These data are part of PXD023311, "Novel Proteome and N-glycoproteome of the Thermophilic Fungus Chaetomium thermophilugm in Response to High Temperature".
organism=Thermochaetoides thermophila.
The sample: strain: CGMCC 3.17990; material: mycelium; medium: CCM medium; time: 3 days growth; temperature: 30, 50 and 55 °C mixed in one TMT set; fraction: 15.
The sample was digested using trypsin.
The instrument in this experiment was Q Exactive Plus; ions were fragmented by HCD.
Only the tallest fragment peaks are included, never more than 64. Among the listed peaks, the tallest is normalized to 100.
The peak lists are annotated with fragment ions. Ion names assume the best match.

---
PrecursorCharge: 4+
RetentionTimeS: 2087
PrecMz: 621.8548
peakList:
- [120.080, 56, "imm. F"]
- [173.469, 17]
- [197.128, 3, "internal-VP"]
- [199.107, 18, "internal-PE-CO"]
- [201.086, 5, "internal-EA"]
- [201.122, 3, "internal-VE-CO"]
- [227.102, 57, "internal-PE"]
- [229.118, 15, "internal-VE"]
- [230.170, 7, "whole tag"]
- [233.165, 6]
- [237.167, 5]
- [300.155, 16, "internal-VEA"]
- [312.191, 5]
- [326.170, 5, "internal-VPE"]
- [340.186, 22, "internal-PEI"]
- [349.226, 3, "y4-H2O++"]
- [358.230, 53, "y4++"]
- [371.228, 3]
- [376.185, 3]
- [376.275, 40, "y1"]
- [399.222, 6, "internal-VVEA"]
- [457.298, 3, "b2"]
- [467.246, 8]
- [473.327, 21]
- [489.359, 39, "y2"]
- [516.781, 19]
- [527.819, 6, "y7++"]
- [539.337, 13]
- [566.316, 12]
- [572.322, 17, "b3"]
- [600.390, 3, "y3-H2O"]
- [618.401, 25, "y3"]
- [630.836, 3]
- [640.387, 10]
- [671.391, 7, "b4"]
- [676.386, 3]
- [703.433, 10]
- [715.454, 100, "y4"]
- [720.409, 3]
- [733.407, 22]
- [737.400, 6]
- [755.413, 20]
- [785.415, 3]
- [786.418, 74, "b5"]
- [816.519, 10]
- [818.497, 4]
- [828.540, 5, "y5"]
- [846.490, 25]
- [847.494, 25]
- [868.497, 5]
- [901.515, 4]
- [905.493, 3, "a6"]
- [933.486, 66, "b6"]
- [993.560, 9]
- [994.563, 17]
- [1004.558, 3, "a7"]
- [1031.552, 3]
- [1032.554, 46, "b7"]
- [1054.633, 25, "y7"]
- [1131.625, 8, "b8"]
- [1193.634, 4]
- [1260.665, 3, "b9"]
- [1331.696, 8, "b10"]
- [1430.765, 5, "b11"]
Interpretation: (tmt)-LNDVDFVVEAVPEIPELK(tmt)
Conf.: almost certain, 99%
Other possibilities: none
Elemental formula: C109[13C]8H188N22[15N]2O34 | Mass error: -1.1 ppm | Intensity explained: 72% | Bonds covered: 15 of 17 | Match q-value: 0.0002 | Protein match: 3-hydroxybutyryl-CoA dehydrogenase-like protein (CTHT_0029120, G0S824) | Residues: 107-124 | Protein's organism: Chaetomium thermophilum